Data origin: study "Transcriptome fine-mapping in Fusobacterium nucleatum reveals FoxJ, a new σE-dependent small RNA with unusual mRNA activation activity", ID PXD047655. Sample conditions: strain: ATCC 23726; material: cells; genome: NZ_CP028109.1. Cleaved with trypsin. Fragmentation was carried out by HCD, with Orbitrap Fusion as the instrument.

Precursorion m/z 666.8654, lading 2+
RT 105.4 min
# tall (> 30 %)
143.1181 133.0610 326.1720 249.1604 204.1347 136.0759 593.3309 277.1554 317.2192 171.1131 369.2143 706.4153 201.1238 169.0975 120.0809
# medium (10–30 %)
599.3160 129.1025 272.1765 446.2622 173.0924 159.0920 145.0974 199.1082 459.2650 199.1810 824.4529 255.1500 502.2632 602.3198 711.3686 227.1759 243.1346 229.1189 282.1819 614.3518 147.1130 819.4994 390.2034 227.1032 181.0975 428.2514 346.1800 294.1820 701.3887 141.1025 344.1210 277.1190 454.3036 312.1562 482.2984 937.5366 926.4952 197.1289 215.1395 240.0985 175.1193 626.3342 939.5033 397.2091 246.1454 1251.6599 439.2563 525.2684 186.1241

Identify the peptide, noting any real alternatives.
GLNNDLLFELGK
Chance of being right: 0.99

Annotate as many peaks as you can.
120.0809	imm F
129.1025	y1-H2O
143.1181	a2
147.1130	y1
171.1131	b2
186.1241	y2-H2O
204.1347	y2
317.2192	y3
344.1210	internal NND
390.2034	internal LFE
428.2514	y4-H2O
446.2622	y4
593.3309	y5
706.4153	y6
819.4994	y7
Probable second peptide in the scan: DLPAILSVGASYK, 2+, precursor 667.38. Ions: b2 229.1189, b3 326.1720, b4 397.2091, y5 525.2684, y7 711.3686, y8 824.4529, b10 937.5366